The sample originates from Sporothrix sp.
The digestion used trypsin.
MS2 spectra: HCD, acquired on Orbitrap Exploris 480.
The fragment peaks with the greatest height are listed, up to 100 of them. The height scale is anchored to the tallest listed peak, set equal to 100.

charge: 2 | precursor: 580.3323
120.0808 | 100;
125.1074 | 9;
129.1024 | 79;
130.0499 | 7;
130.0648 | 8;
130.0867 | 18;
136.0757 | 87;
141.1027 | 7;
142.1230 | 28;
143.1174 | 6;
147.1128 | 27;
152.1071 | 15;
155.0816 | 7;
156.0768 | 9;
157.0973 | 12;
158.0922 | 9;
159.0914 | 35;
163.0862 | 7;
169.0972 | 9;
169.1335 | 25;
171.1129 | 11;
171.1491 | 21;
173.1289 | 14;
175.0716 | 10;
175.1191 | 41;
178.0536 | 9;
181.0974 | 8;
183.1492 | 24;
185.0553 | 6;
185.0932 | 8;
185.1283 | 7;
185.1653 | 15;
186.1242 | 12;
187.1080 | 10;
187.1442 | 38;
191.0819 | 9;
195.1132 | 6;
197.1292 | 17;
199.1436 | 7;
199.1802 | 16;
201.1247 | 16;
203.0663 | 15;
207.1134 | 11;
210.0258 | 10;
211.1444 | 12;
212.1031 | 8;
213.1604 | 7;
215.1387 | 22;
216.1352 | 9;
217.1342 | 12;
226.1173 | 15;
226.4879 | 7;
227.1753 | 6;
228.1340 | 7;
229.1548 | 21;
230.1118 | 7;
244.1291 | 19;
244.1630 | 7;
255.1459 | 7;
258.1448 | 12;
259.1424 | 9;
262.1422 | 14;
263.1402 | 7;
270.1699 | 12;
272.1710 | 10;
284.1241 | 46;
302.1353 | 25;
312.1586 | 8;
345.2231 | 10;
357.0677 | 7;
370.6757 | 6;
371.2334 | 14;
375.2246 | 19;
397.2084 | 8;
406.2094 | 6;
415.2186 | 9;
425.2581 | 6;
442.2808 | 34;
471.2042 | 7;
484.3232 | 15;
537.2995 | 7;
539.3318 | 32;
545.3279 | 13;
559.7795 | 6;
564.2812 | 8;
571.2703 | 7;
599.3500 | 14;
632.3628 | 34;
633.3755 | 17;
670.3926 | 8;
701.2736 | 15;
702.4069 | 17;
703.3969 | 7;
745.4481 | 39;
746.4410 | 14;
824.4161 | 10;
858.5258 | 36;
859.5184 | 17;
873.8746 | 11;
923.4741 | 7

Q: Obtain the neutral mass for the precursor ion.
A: 1158.650 Da, obtained as 2 × (m/z − 1.00728).

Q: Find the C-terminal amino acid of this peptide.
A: Lysine, i.e. K.

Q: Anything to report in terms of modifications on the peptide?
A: No modifications to list.

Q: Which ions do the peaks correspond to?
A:
ion	m/z
y1-H2O+	129.1024
y1-NH3+	130.0867
y1+	147.1128
a2+	175.0716
b2-H2O+	185.0553
b2+	203.0663
y2-H2O+	244.1291
ISG internal	258.1448
y2+	262.1422
b3-H2O+	284.1241
b3+	302.1353
y3+	375.2246
b4-H2O+	397.2084
b4+	415.2186
y5+	545.3279
y6+	632.3628
y7+	745.4481
y8+	858.5258

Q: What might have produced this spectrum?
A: DSVLISGILDK
Confidence: 99%

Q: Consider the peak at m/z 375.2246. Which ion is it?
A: m/z 375.2246 is labelled y3+, which refers to the last 3 residues (LDK), charge 1+.